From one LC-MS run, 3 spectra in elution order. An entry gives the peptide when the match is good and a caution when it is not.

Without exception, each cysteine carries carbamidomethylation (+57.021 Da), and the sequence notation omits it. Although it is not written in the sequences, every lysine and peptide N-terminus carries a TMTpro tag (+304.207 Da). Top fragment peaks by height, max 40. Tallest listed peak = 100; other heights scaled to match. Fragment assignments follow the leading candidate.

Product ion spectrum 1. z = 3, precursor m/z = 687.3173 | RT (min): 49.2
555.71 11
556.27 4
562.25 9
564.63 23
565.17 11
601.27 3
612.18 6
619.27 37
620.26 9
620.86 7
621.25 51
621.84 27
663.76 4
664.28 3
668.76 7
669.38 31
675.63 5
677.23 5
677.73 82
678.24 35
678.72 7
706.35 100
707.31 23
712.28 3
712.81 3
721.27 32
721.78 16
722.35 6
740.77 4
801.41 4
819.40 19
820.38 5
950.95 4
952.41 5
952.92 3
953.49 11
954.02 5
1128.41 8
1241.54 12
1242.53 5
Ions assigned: no assignments
Proposed sequence: no reliable match
Precursor neutral mass: 2058.930 Da

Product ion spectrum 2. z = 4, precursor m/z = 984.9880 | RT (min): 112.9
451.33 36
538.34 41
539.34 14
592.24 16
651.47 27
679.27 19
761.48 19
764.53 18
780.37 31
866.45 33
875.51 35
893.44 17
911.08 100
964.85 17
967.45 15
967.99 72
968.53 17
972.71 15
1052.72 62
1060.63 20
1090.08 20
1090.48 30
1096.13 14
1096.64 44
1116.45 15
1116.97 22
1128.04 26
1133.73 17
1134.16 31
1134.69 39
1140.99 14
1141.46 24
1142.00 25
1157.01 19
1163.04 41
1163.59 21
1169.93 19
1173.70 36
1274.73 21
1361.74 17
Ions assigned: y1 = 451.33, y2 = 538.34, y2+i = 539.34, y3 = 651.47, y4 = 764.53, a6 = 968.53, b17^2 = 1141.46, b18^2 = 1169.93
Proposed sequence: EAESCDCLQGFQLTHSLGGGTGSGM[Oxidation]GTLLISK isolated at M+1
Confidence in the match: low, 50%
Next best: none in contention
Precursor neutral mass: 3935.923 Da (M+1 peak)

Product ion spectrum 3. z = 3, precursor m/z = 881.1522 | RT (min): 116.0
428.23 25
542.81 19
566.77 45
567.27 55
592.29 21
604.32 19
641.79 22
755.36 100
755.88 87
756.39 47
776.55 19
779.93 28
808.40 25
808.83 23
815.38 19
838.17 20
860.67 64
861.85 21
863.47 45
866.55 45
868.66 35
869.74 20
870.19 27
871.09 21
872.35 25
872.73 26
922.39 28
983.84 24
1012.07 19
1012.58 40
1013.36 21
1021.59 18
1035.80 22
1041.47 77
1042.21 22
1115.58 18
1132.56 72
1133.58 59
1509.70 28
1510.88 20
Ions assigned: y8^2 = 567.27, b8^2 = 592.29, b9^2 = 641.79, b11^2 = 755.36, b5-18 = 776.55, y5 = 808.40, b13^2 = 860.67, y6 = 922.39, y8-17 = 1115.58, y8 = 1132.56, b11 = 1509.70, b11+i = 1510.88
Proposed sequence: AFLASPEYVNLPINGN[Deamidated]GKQ
Confidence in the match: moderate, 80%
Next best: AFLASPEYVNLPIN[Deamidated]GNGKQ [very low, 5%]
The doubt is over which residue is modified.
Precursor neutral mass: 2640.435 Da

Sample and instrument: The material is from Homo sapiens. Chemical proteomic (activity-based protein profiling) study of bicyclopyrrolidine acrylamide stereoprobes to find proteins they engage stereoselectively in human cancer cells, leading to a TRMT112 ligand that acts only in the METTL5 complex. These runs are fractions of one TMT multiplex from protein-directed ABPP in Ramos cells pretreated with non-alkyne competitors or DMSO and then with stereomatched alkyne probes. Conditions of this sample: strain: Ramos; material: cells; extract: streptavidin enrichment of probe-labelled proteins (protein-directed ABPP); method: TMT multiplex, MS3, Orbitrap; multiplexed conditions: DMSO or competitors FWG-1A, FWG-1B, FWG-2A, FWG-2B (50 µM, 3 h) followed by alkyne probes FWG-3A, FWG-3B, FWG-4A, FWG-4B (10 µM, 1 h); fraction: 08. Cleavage enzyme: trypsin. Fragmentation | CID. The fragment scans are low resolution (about ±0.5 m/z).